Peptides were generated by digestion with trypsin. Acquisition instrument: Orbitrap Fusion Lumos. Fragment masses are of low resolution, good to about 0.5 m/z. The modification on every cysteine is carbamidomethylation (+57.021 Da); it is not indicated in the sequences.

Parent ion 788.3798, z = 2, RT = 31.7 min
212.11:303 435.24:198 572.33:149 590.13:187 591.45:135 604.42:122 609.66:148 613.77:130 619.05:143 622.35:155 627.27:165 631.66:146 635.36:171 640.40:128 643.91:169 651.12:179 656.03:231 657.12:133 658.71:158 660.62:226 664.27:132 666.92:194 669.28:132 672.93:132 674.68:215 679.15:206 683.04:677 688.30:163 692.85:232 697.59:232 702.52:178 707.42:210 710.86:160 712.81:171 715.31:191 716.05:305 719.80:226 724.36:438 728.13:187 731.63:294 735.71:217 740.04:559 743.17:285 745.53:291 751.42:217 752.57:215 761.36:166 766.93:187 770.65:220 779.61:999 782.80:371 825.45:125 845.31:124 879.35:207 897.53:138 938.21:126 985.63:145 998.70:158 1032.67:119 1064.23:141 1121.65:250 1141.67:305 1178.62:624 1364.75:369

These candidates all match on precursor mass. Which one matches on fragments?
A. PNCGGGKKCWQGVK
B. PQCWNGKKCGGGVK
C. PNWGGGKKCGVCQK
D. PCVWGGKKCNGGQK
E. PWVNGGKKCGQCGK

C; PNWGGGKKCGVCQK. How many b and y ions match? 5 for A, 4 for B, 18 for C, 5 for D and 2 for E.

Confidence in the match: 0.99
Peak identities: b2 (212.11) | y3 (435.24) | y11^2 (590.13) | y5 (591.45) | y12^2 (683.04) | y13^2 (740.04) | y6 (751.42) | parent-H2O^2 (779.61) | b8 (825.45) | y7 (879.35) | b9 (985.63) | y10 (1121.65) | b11 (1141.67) | y11 (1178.62) | y12 (1364.75)